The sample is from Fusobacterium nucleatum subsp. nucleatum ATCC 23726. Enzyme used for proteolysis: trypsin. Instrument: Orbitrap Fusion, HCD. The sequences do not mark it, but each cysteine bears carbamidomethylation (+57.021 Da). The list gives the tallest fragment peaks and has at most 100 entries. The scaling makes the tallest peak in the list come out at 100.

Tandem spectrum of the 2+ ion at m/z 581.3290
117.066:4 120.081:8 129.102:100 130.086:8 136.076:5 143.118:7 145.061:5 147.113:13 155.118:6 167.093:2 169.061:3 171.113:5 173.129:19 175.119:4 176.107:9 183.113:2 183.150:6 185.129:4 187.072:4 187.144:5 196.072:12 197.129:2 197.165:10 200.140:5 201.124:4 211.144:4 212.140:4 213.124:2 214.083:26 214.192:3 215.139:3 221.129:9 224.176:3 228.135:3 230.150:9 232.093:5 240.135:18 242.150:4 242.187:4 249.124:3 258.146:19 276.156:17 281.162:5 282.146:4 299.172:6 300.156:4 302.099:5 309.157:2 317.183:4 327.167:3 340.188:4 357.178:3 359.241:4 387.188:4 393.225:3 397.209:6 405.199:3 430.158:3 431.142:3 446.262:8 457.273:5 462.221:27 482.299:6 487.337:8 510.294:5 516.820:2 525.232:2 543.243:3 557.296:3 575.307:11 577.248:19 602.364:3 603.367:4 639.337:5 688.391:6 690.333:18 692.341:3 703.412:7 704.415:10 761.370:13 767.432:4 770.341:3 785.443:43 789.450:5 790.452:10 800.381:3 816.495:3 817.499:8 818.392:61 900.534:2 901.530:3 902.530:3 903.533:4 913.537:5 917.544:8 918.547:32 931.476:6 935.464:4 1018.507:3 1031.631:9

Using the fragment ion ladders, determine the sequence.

From precursor m/z 581.3290 and charge 2+, the neutral mass comes to 1160.643 Da.

y ladder as read from the C-terminus, with water plus a proton (19.018) as the base:
y1 147.113: +128.095 = K
y2 276.156: +129.043 = E
y4 446.262: +170.106 = a gap that fits A + V, or G + L/I (order open)
y5 575.307: +129.045 = E
y6 688.391: +113.084 = L/I
y7 785.443: +97.052 = P
y8 913.537: +128.094 = K
Going from the last y ion to the whole peptide (MH+): 248.11 = a gap that fits F + T (order open)

The steps fix (248.11 Da)KPLE(170.106 Da)EK, where a mass stands for residues that they leave open. Leu and Ile weigh the same, so both are written L.

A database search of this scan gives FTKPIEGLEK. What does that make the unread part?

- FT: calculated 248.116, observed 248.11
- GL: calculated 170.106, observed 170.106
Its calculated mass is 1160.644 Da, and the precursor gives 1160.643.

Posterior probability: 0.99
Peak identities: 120.081 -> imm. F, 129.102 -> y1-H2O, 130.086 -> y1-NH3, 147.113 -> y1, 221.129 -> a2, 249.124 -> b2, 258.146 -> y2-H2O, 276.156 -> y2, 393.225 -> y7++, 446.262 -> y4, 457.273 -> y8++, 557.296 -> y5-H2O, 575.307 -> y5, 688.391 -> y6, 767.432 -> y7-H2O, 785.443 -> y7, 913.537 -> y8
Another precursor seems to contribute: KITLTDAIRK (2+), giving 242.187 -> b2, 487.337 -> y4, 602.364 -> y5, 703.412 -> y6, 816.495 -> y7, 917.544 -> y8